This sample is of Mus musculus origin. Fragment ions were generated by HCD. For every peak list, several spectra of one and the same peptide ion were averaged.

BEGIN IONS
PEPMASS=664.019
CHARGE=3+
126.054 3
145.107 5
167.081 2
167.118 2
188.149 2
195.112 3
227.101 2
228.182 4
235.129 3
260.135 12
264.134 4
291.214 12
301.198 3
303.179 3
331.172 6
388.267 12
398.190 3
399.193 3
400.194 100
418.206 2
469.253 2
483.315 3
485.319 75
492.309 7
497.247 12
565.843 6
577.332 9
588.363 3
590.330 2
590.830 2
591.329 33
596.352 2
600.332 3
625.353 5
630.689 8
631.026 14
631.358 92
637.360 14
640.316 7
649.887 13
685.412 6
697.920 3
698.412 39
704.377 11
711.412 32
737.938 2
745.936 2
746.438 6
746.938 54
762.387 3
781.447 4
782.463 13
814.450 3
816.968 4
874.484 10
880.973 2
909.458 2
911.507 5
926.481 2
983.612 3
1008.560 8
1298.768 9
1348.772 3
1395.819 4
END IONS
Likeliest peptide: [iTRAQ4plex]-DAS[Phospho]PPPAFK[iTRAQ4plex]PEPPK[iTRAQ4plex]
Confidence: 99%
Elemental formula: C81[13C]9H141N19[15N]3O26P; Calculated monoisotopic mass: 1989.0338 Da; Explained intensity: 82%; Backbone bonds with an ion: 11 of 13; Protein: Tight junction protein 2 (Tjp2, Q9Z0U1); Protein positions: 966-979; Protein's organism: Mus musculus; Order not shown by the fragments: P6-A7, P10-E11
Annotated peaks: {"400.194": "b3-H3PO4", "631.358": "parent-H3PO4^3", "485.319": "y3", "746.938": "y11^2", "698.412": "y10^2", "591.329": "b9-H3PO4^2", "711.412": "y5", "782.463": "int PPPAFK[iTRAQ4plex]", "649.887": "y9^2", "291.214": "y1", "260.135": "b1", "388.267": "y2", "497.247": "b4-H3PO4", "704.377": "b11-H3PO4^2", "1298.768": "y9", "640.316": "b9^2", "492.309": "y6^2", "331.172": "b2", "565.843": "y7^2", "685.412": "int PPAFK[iTRAQ4plex]", "145.107": "tag ion", "816.968": "y13-H3PO4^2", "781.447": "y12-H3PO4^2", "1395.819": "y10", "983.612": "y6", "762.387": "b7-H3PO4", "588.363": "int PAFK[iTRAQ4plex]", "195.112": "int PP", "814.450": "int PAFK[iTRAQ4plex]PE", "303.179": "a2", "596.352": "y4-H2O", "227.101": "int PE", "737.938": "y11-H2O^2", "167.118": "int PP-CO", "909.458": "b8-H3PO4"}